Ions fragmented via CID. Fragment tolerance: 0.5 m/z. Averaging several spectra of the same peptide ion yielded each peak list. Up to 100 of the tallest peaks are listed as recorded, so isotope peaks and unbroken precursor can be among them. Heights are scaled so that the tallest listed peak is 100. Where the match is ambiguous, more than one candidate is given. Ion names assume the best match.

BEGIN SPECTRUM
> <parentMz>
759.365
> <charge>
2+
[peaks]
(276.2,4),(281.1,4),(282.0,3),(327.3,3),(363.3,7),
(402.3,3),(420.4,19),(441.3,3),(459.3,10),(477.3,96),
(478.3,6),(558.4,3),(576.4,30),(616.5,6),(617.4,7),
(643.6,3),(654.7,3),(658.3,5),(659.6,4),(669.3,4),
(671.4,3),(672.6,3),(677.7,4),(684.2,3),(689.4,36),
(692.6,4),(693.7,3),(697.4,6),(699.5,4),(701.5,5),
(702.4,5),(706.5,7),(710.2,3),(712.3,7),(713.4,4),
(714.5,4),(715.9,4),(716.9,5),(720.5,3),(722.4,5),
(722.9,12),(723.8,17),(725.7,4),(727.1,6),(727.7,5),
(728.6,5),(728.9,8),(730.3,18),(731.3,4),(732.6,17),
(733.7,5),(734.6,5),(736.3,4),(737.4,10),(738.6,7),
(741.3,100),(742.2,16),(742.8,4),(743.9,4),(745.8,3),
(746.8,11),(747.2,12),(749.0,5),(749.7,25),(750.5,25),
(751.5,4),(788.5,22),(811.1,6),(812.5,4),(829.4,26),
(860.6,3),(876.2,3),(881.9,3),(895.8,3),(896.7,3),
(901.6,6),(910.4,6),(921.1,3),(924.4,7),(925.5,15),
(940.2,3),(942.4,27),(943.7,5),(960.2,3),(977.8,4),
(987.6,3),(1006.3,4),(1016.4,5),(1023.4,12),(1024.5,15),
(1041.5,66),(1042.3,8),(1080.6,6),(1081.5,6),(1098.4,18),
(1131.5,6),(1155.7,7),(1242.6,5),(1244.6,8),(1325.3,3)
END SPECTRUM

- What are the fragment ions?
  276.2 y2; 363.3 y3; 477.3 y4; 576.4 y5; 689.4 y6; 829.4 b8; 942.4 b9; 1041.5 b10; 1155.7 b11; 1242.6 b12; 459.3 y4-H2O; 558.4 y5-H2O; 671.4 y6-H2O; 697.4 b7-NH3; 924.4 b9-H2O; 925.5 b9-NH3; 1024.5 b10-NH3; 750.5 parent-H2O²⁺; 478.3 y4 iso1; 1042.3 b10 iso1

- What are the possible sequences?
  IDWANGGDLVNSEK
Confidence: 99%

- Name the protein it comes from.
  Cell division control protein 12 (cdc12, Q10059), residues 1114 to 1127.

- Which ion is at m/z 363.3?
  Ion y3 is the peak at m/z 363.3: the last 3 residues (SEK), charge 1+.